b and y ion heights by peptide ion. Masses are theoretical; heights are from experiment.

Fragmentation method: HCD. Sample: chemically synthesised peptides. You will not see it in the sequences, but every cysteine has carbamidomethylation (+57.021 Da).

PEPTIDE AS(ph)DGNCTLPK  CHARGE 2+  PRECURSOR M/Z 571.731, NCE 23
147.113(7.0) [y1]
239.043(7.0) [b2]
244.166(100.0) [y2]
354.070(2.0) [b3]
357.250(11.0) [y3]
395.200(2.0) [y7++]
452.713(2.0) [y8++]
458.297(7.0) [y4]
525.134(2.0) [b5]
618.328(10.0) [y5]
732.371(5.0) [y6]
789.392(14.0) [y7]
899.296(3.0) [b8]
904.419(14.0) [y8]

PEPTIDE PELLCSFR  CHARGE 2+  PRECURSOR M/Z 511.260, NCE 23
175.119(3.0) [y1]
227.103(69.0) [b2]
322.187(3.0) [y2]
340.187(32.0) [b3]
398.213(3.0) [y6++]
409.219(10.0) [y3]
453.271(13.0) [b4]
569.250(40.0) [y4]
613.301(3.0) [b5]
682.334(44.0) [y5]
795.418(100.0) [y6]
924.461(37.0) [y7]

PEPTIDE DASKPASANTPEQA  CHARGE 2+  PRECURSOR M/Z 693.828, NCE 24
187.071(3.0) [b2]
218.114(26.0) [y2]
274.103(4.0) [b3]
347.156(3.0) [y3]
402.198(11.0) [b4]
444.209(100.0) [y4]
472.228(6.0) [b10++]
520.754(2.0) [b11++]
545.257(15.0) [y5]
557.280(1.0) [y11++]
570.288(8.0) [b6]
585.275(9.0) [b12++]
600.796(8.0) [y12++]
649.305(30.0) [b13++]
657.320(9.0) [b7]
659.299(4.0) [y6]
728.357(9.0) [b8]
730.337(5.0) [y7]
817.369(5.0) [y8]
842.400(15.0) [b9]
943.448(87.0) [b10]
985.458(19.0) [y10]
1113.553(2.0) [y11]
1169.543(21.0) [b12]

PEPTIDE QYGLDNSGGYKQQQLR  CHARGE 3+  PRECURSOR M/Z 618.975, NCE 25
292.129(5.7) [b2]
539.294(14.3) [y9++]
544.320(2.9) [y4]
582.810(17.1) [y10++]
639.831(40.0) [y11++]
672.379(5.7) [y5]
697.345(100.0) [y12++]
753.887(11.4) [y13++]
782.397(65.7) [y14++]
863.929(8.6) [y15++]

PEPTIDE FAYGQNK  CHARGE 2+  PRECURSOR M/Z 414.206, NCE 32
147.113(6.0) [y1]
219.113(27.0) [b2]
261.156(44.0) [y2]
389.214(10.0) [y3]
446.236(62.0) [y4]
609.299(100.0) [y5]
680.336(53.0) [y6]

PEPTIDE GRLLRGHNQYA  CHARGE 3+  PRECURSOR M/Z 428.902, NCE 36
214.130(6.0) [b2]
253.118(10.0) [y2]
298.703(6.0) [b5++]
327.214(8.0) [b3]
395.743(87.0) [b7++]
440.298(3.0) [b4]
452.765(100.0) [b8++]
516.794(37.0) [b9++]
536.288(4.0) [y9++]
596.399(1.0) [b5]
653.421(5.0) [b6]
790.479(2.0) [b7]
904.522(3.0) [b8]

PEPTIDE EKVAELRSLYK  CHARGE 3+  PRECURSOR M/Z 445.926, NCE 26
147.113(15.0) [y1]
258.145(2.0) [b2]
310.176(5.0) [y2]
357.213(4.0) [b3]
390.242(46.0) [y6++]
428.250(1.0) [b4]
454.764(11.0) [y7++]
490.282(56.0) [y8++]
510.292(1.0) [y4]
513.801(2.0) [b9++]
539.816(100.0) [y9++]
557.293(2.0) [b5]
595.332(5.0) [b10++]
603.864(4.0) [y10++]
670.377(2.0) [b6]
779.477(1.0) [y6]
908.520(2.0) [y7]
979.557(2.0) [y8]

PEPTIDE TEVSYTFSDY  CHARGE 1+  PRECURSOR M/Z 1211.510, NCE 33
182.081(19.0) [y1]
231.098(100.0) [b2]
297.108(18.0) [y2]
330.166(43.0) [b3]
384.140(22.0) [y3]
417.198(29.0) [b4]
531.209(9.0) [y4]
580.261(13.0) [b5]
632.256(7.0) [y5]
681.309(10.0) [b6]
795.320(3.0) [y6]
828.377(3.0) [b7]

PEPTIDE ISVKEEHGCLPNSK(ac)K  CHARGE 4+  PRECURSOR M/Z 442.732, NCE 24
147.113(6.0) [y1]
159.113(2.0) [y2++]
201.123(10.0) [b2]
202.629(2.0) [y3++]
308.177(29.0) [y5++]
317.218(11.0) [y2]
347.499(9.0) [b9+++]
404.250(45.0) [y3]
417.545(2.0) [b11+++]
440.730(3.0) [b8++]
518.293(44.0) [y4]
520.745(100.0) [b9++]
541.272(2.0) [b14+++]
552.279(14.0) [y14+++]
577.287(97.0) [b10++]
615.346(28.0) [y5]
682.835(5.0) [b12++]
726.351(5.0) [b13++]
734.864(3.0) [y12++]
1040.483(6.0) [b9]

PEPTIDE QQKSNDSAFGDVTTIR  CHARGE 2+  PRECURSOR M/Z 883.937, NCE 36
175.119(44.0) [y1]
257.124(13.0) [b2]
288.203(12.0) [y2]
389.251(12.0) [y3]
490.298(27.0) [y4]
589.367(98.0) [y5]
704.394(10.0) [y6]
755.878(22.0) [y14++]
761.415(52.0) [y7]
908.484(59.0) [y8]
979.521(46.0) [y9]
1066.553(100.0) [y10]
1181.580(30.0) [y11]
1295.623(36.0) [y12]
1382.655(58.0) [y13]
1510.750(14.0) [y14]

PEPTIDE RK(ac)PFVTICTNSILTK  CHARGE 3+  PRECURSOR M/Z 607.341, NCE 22
147.113(8.0) [y1]
248.160(6.0) [y2]
361.245(8.0) [y3]
386.229(46.0) [b6++]
442.771(7.0) [b7++]
468.745(34.0) [y8++]
522.787(9.0) [b8++]
525.287(28.0) [y9++]
571.335(29.0) [b4]
575.810(18.0) [y10++]
670.404(38.0) [b5]
673.848(8.0) [b11++]
675.404(10.0) [y6]
771.451(58.0) [b6]
776.451(50.0) [y7]
884.535(38.0) [b7]
936.482(100.0) [y8]
1049.566(24.0) [y9]
1150.614(17.0) [y10]

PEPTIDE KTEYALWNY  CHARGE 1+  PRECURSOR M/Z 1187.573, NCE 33
230.150(15.0) [b2]
296.124(15.0) [y2]
359.193(21.0) [b3]
482.203(9.0) [y3]
522.256(23.0) [b4]
593.293(69.0) [b5]
706.377(100.0) [b6]
892.456(39.0) [b7]
1006.499(15.0) [b8]

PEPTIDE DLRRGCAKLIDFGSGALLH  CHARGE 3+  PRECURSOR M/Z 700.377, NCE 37
156.077(100.0) [y1]
229.118(2.0) [b2]
269.161(14.0) [y2]
382.245(2.0) [y3]
479.256(4.0) [b8++]
510.303(1.0) [y5]
535.798(2.0) [b9++]
541.320(2.0) [b4]
592.340(8.0) [b10++]
635.861(1.0) [y12++]
649.854(29.0) [b11++]
654.357(2.0) [y7]
751.898(2.0) [b13++]
801.425(2.0) [y8]
823.925(10.0) [b15++]
829.410(3.0) [b7]
859.444(24.0) [b16++]
915.986(15.0) [b17++]
972.528(4.0) [b18++]

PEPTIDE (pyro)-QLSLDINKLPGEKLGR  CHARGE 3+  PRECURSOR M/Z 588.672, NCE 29
175.119(2.0) [y1]
225.123(4.0) [b2]
232.140(3.0) [y2]
237.163(3.0) [y4++]
312.155(14.0) [b3]
345.224(8.0) [y3]
378.722(80.0) [y7++]
425.239(6.0) [b4]
435.264(7.0) [y8++]
448.248(5.0) [b8++]
473.319(8.0) [y4]
499.311(9.0) [y9++]
540.266(29.0) [b5]
556.333(34.0) [y10++]
602.362(3.0) [y5]
612.875(36.0) [y11++]
653.350(13.0) [b6]
659.383(16.0) [y6]
670.388(78.0) [y12++]
726.930(12.0) [y13++]
756.436(100.0) [y7]
767.393(4.0) [b7]
770.446(11.0) [y14++]
869.520(11.0) [y8]
895.488(4.0) [b8]
1008.572(18.0) [b9]
1291.689(2.0) [b12]